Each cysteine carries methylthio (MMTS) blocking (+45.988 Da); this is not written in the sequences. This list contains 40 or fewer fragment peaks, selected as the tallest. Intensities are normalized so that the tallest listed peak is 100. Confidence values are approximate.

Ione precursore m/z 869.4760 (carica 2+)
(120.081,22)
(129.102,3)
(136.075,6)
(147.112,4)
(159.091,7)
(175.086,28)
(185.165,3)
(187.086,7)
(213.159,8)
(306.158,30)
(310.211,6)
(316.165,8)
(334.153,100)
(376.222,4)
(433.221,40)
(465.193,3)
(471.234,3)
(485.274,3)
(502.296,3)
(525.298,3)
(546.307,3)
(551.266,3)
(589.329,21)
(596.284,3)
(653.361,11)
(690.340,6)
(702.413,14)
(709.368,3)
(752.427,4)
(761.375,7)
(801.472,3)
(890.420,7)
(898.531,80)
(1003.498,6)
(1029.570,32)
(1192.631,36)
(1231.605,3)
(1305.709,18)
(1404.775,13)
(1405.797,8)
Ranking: {"FWVIYMPVLSQQVK": 0.99}
Formula: C85H128N18O19S; Calculated monoisotopic mass: 1736.9324 Da; Mass error: +2.9 ppm; Explained intensity: 83%; Protein: Tricalbin-3 (TCB3, Q03640); Residues: 286-299; Taxon: Saccharomyces cerevisiae; Observed mass: 1736.937 Da; Order taken from the database: F1-W2, Q11-V13
Annotated peaks: 147.11 = y1 +K, 502.30 = y4 +QQV, 589.33 = y5 +S, 702.41 = y6 +L, 801.47 = y7 +V, 898.53 = y8 +P, 1029.57 = y9 +M, 1192.63 = y10 +Y, 1305.71 = y11 +I, 653.36 = y11++, 1404.78 = y12 +V, 334.15 = b2 +FW, 433.22 = b3 +V, 546.31 = b4 +I, 709.37 = b5 +Y, 129.10 = y1-H2O, 485.27 = y4-NH3, 306.16 = a2, 185.17 = internal VI-CO, 213.16 = internal VI, 310.21 = internal PVL, 376.22 = internal VIY, 525.30 = internal PVLSQ, 120.08 = Imm-F, 136.08 = Imm-Y, 159.09 = Imm-W

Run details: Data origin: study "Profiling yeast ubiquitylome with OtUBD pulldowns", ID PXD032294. Species: Saccharomyces cerevisiae. Digestion was done with trypsin. Acquisition instrument: Q Exactive.